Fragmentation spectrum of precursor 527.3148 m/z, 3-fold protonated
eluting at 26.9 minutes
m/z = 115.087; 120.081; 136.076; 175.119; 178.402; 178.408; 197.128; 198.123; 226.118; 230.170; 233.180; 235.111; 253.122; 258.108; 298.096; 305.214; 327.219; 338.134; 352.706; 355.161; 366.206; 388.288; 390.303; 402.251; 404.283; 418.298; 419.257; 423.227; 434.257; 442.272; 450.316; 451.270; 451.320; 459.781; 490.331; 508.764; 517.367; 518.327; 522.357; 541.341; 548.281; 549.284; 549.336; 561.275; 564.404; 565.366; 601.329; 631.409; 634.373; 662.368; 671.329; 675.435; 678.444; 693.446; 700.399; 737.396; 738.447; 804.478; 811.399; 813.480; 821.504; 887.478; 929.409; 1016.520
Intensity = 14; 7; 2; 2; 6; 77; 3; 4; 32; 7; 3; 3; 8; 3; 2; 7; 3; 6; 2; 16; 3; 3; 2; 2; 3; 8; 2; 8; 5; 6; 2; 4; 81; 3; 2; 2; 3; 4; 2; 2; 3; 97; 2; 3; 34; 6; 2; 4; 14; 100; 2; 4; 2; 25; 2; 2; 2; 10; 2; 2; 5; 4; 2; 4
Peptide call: [TMTpro]-EDLPQELK[TMTpro] - high, 90%
Modifications: a TMTpro tag on the N-terminus and a TMTpro tag on K8; Elemental formula: C58[13C]14H120N12[15N]4O22; Monoisotopic mass: 1578.9114 Da; Precursor mass error: +7.0 ppm; Matched intensity: 66%; Bond coverage: 7 of 7; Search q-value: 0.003; Source protein: Tyrosine-protein kinase Fer (FER, P16591); Position in protein: 595-602; Organism: Homo sapiens; Precursor neutral mass: 1578.923 Da; Order taken from the database: none
Ions assigned: 198.123 int(PQ-CO); 226.118 int(PQ); 258.108 int(QE); 305.214 whole tag; 355.161 int(PQE); 402.251 y4-H2O++; 434.257 b1+; 451.270 y5-NH3++; 451.320 y1+; 459.781 y5++; 549.284 b2+; 564.404 y2+; 634.373 a3+; 662.368 b3+; 675.435 y3-H2O+; 693.446 y3+; 804.478 y4-NH3+; 821.504 y4+; 887.478 b5+; 1016.520 b6+

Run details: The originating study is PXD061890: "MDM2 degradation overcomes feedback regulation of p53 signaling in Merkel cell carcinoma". The sample originates from Homo sapiens. Proteolysis: trypsin. Acquired on Orbitrap Fusion Lumos with HCD.